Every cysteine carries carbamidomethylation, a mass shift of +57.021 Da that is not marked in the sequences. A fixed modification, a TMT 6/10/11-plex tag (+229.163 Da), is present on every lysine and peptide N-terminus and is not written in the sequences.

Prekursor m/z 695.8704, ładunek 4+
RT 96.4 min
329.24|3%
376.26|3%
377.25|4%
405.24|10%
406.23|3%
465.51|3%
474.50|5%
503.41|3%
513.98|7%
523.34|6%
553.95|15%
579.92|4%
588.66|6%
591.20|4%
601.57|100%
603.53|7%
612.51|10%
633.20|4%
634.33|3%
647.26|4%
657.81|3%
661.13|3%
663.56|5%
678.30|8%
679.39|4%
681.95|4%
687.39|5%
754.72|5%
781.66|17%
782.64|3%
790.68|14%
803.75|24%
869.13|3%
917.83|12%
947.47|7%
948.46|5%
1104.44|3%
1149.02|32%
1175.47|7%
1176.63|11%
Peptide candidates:
  VPPPPETPMPPPLPPT[Phospho]PDQVIVR (0.90)
Calculated monoisotopic mass: 2779.4587 Da
Bonds covered: 6 of 22
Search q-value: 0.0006
Neutral mass: 2779.452 Da
Order taken from the database: P4-T7, P8-M9, P10-L13, P15-R23
Fragment ions: 329.24 is b1; 523.34 is b3; 601.57 is y10(2+); 781.66 is b13-H2O(2+); 790.68 is b13(2+); 803.75 is y14(2+); 917.83 is y16(2+); 947.47 is b7; 948.46 is b7+i; 1104.44 is y9; 1149.02 is b20-H3PO4(2+); 1175.47 is b9

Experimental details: Sampled organism(s): Homo sapiens. Sample details: strain: HEK293T; material: cells; extract: phosphopeptide enrichment (Fe-NTA); fraction: 6. Proteins were subjected to digestion with trypsin. MS/MS on Orbitrap Fusion Lumos, fragmentation by CID. Low-resolution MS/MS; allow 0.5 m/z on fragment masses.